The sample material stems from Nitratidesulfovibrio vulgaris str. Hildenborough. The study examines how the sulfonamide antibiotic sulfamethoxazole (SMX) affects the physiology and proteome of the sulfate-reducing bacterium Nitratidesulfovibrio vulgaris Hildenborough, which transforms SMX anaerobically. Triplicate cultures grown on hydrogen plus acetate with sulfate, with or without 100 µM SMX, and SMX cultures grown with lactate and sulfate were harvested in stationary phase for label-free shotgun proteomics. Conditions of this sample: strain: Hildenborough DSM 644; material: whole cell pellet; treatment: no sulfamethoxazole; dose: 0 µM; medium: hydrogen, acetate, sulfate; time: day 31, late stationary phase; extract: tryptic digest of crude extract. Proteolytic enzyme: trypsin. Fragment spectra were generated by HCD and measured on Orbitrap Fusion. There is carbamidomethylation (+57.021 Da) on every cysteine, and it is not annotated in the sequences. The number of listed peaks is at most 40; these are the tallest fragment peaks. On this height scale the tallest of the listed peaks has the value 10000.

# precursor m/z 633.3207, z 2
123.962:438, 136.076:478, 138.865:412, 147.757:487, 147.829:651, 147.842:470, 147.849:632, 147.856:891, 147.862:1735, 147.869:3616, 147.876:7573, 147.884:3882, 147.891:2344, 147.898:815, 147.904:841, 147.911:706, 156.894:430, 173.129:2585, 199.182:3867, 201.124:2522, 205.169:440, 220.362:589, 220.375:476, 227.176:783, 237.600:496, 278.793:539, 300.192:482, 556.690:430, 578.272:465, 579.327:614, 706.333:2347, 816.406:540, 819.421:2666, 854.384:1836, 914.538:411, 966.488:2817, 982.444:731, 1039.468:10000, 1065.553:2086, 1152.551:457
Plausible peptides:
* LIGGACDYLQR, 0.99
Protein match: 6,7-dimethyl-8-ribityllumazine synthase (ribH, P61940); Location: 33-43; Protein's organism: Nitratidesulfovibrio vulgaris; Neutral mass: 1264.627 Da
Peaks accounted for: 579.327 -> y4; 854.384 -> y6; 982.444 -> y8; 1039.468 -> y9; 1152.551 -> y10; 227.176 -> b2; 199.182 -> a2; 136.076 -> imm Y
Probably co-isolated: TVVFIQCVGSR (2+), giving 201.124 -> b2; 300.192 -> b3; 578.272 -> y5; 706.333 -> y6; 819.421 -> y7; 966.488 -> y8; 1065.553 -> y9